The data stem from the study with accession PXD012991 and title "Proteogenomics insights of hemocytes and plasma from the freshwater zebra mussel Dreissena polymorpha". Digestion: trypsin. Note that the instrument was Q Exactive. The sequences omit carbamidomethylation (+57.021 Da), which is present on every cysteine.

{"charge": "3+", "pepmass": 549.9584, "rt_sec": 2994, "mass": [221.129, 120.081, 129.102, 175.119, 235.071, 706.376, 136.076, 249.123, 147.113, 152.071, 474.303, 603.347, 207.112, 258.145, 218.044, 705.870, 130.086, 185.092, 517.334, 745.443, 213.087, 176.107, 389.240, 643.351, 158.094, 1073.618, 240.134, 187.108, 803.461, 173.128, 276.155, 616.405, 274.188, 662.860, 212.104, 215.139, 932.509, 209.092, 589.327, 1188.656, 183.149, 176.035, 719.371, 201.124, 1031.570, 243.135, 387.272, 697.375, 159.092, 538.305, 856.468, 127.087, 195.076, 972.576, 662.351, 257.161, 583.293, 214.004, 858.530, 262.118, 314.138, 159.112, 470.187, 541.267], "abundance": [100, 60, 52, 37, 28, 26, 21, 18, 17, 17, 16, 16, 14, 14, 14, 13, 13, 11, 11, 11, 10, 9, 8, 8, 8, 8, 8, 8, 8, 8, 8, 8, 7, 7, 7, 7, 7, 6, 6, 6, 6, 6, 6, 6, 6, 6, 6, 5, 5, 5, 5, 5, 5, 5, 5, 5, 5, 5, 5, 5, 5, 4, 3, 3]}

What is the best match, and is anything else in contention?
TFNPDTNLEVKIEK
ID confidence: confident

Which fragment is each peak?
y1: 147.113
y2: 276.155
y3: 389.240
y4: 517.334
y5: 616.405
y6: 745.443
y7: 858.530
y8: 972.576
y9: 1073.618
y10: 1188.656
y11^2: 643.351
b2: 249.123
y1-H2O: 129.102
y1-NH3: 130.086
y2-H2O: 258.145
a2: 221.129
int PDT: 314.138
Imm-F: 120.081

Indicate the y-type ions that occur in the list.
y1, y2, y3, y4, y5, y6, y7, y8, y9, y10 and y11.

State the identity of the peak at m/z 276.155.
The ion y2 gives the peak at m/z 276.155; it corresponds to the last 2 residues (EK), charge 1+.

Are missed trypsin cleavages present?
1, C-terminal to K11.

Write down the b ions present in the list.
b2.